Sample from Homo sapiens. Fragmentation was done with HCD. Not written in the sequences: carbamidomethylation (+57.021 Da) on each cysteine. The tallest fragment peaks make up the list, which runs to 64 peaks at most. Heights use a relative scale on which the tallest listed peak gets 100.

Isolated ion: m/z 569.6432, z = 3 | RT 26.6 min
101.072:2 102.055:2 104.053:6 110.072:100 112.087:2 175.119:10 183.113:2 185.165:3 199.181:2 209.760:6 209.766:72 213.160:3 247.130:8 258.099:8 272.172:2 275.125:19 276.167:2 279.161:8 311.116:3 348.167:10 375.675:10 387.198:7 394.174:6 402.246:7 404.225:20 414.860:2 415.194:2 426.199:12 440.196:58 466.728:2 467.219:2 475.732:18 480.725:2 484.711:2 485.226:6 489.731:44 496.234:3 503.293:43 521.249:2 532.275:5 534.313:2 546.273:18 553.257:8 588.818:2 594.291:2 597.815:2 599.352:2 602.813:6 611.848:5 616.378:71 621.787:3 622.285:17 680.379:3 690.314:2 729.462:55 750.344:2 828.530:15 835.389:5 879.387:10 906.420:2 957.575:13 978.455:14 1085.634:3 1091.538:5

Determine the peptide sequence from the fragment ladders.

Neutral mass 1705.908 Da (precursor m/z 569.6432, 3+).

y series, read from the C-terminus, beginning at water plus a proton (19.018):
y1 175.119: +156.101 = R
y2 276.167: +101.048 = T
y3 404.225: +128.058 = Q
y4 503.293: +99.068 = V
y5 616.378: +113.085 = L/I
y6 729.462: +113.084 = L/I
y7 828.530: +99.068 = V
y8 957.575: +129.045 = E
y9 1085.634: +128.059 = Q
How far from the last y ion to MH+? 621.28 = an unread stretch

The b ions, taken from the N-terminus, build up from a proton (1.007):
b(n) 348.167: +347.160 = an unread stretch
b(n) 485.226: +137.059 = H
b(n) 622.285: +137.059 = H
b(n) 750.344: +128.059 = Q
b(n) 879.387: +129.043 = E
b(n) 978.455: +99.068 = V
b(n) 1091.538: +113.083 = L/I

Partial sequence: [gap 347.160]HHQEVLLVQTR. L stands for leucine or isoleucine, which have the same mass.

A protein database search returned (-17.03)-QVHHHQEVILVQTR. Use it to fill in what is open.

The gap of 347.160 is (-17.03)-QVH, calculated 347.159.
The peptide's calculated mass is 1705.901 Da.

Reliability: 0.99
Matched peaks: 101.072 = immonium Q | 102.055 = immonium E | 110.072 = immonium H | 112.087 = immonium R-NH3 | 175.119 = y1 | 183.113 = a2 | 185.165 = VI-CO internal | 213.160 = VI internal | 247.130 = HH-CO internal | 275.125 = HH internal | 276.167 = y2 | 348.167 = b3 | 375.675 = b6^2 | 387.198 = y3-NH3 | 404.225 = y3 | 440.196 = b7^2 | 467.219 = b4-H2O | 480.725 = b8-H2O^2 | 485.226 = b4 | 489.731 = b8^2 | 503.293 = y4 | 534.313 = y9-H2O^2 | 546.273 = b9^2 | 594.291 = a5 | 599.352 = y5-NH3 | 602.813 = b10^2 | 611.848 = y10^2 | 616.378 = y5 | 622.285 = b5 | 680.379 = y11^2 | 729.462 = y6 | 750.344 = b6 | 828.530 = y7 | 879.387 = b7 | 957.575 = y8 | 978.455 = b8 | 1085.634 = y9 | 1091.538 = b9